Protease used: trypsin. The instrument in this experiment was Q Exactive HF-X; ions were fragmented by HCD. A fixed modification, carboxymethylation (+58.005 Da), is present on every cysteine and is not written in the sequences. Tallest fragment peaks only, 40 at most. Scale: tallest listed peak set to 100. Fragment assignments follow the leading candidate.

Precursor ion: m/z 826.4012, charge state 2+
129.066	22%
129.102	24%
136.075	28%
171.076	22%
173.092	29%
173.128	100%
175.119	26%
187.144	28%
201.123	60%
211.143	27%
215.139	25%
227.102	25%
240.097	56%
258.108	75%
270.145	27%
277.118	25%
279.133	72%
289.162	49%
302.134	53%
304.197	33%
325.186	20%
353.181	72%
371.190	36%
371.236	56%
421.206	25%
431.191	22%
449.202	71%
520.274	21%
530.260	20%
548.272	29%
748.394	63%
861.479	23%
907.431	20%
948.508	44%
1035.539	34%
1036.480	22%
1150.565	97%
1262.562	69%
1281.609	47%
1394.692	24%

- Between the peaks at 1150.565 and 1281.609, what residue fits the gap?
  They sit 131.044 apart, and that matches methionine (M) (residue mass 131.040).

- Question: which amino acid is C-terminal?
  R (arginine).

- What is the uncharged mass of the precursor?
  Evaluating 2 × (m/z − 1.00728) gives 1650.788 Da.

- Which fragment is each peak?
  175.12 y1 +R
748.39 y8
861.48 y9 +L
948.51 y10 +S
1035.54 y11 +S
1150.57 y12 +N(deam)
1281.61 y13 +M
1394.69 y14 +L
258.11 b2 +EQ
371.19 b3 +L
240.10 b2-18
353.18 b3-18

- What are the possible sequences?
  1. EQLMN(deam)SSLGSGTASLR (prob. 99%)

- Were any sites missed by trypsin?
  Missed cleavages: none.

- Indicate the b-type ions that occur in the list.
  b2 and b3.